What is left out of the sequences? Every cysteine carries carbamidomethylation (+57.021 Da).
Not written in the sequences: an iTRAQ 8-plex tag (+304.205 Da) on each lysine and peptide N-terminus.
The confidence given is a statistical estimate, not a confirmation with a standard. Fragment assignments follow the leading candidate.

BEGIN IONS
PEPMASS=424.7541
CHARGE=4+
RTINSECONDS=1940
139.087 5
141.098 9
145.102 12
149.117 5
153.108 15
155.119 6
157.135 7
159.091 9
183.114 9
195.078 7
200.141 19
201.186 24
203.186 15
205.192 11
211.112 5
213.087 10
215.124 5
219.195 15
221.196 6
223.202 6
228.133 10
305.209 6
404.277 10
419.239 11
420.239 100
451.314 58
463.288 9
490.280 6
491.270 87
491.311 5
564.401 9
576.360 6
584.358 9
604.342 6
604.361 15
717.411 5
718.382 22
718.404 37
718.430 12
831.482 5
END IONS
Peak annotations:
451.314: y(1) +K
564.401: y(2) +I
420.239: b(1) +D
491.270: b(2) +A
604.361: b(3) +L
718.404: b(4) +N
831.482: b(5) +I
463.288: a(2)
576.360: a(3)
228.133: internal-LN
Best hit: DALNIETAIK
Chance of being right: 99%
Mods: only the fixed ones
Formula: C61[13C]14H130N18[15N]2O23
Explained intensity: 53%
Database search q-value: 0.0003
From protein: Annexin (ANXA2, A0ABI8A2I2)
Residues: 66-75

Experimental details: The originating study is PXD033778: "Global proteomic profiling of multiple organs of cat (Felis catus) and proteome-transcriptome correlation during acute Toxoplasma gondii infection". organism=Felis catus. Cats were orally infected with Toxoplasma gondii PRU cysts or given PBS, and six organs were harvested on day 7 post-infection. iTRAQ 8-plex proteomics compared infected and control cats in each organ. Experimental condition: time: 7 days post-infection. The digest was prepared with trypsin. What were the spectra measured on? TripleTOF 5600.